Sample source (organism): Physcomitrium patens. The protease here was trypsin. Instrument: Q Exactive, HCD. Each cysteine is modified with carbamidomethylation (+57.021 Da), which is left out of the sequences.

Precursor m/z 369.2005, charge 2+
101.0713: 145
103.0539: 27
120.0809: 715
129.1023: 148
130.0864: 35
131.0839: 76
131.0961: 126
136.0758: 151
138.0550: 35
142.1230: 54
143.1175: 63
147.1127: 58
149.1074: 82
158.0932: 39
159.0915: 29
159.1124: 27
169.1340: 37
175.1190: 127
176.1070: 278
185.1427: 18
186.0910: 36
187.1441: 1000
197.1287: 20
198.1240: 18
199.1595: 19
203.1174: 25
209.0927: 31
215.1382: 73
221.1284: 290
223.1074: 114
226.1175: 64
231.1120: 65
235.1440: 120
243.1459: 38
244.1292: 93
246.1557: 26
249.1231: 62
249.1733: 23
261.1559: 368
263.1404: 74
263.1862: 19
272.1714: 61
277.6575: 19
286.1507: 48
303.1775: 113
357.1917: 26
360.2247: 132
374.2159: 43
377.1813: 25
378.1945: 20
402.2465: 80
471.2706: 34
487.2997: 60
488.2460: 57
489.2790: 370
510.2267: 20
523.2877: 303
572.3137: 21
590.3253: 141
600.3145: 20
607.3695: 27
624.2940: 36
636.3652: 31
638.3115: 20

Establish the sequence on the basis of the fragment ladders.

Taking the precursor at m/z 369.2005 with its charge of 2+, we get a neutral mass of 736.386 Da.

y ions, from the C-terminus, starting at water plus a proton (19.018):
y1 175.1190: +156.1012 = R
y2 246.1557: +71.0367 = A
y3 303.1775: +57.0218 = G
y4 402.2465: +99.0690 = V
y5 489.2790: +87.0325 = S
y6 590.3253: +101.0463 = T
Mass difference, last y ion to MH+: 147.07 = F

The spectrum matches FTSVGAR, whose calculated mass is 736.387 Da.

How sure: 0.99
Assignments: 120.0809 -> imm(F) | 489.2790 -> y5 | 221.1284 -> a2 | 590.3253 -> y6 | 175.1190 -> y1 | 303.1775 -> y3 | 244.1292 -> internal SVG | 402.2465 -> y4 | 231.1120 -> b2-H2O | 226.1175 -> internal SVG-H2O | 249.1231 -> b2 | 286.1507 -> y3-NH3 | 158.0932 -> y1-NH3 | 471.2706 -> y5-H2O | 246.1557 -> y2 | 572.3137 -> y6-H2O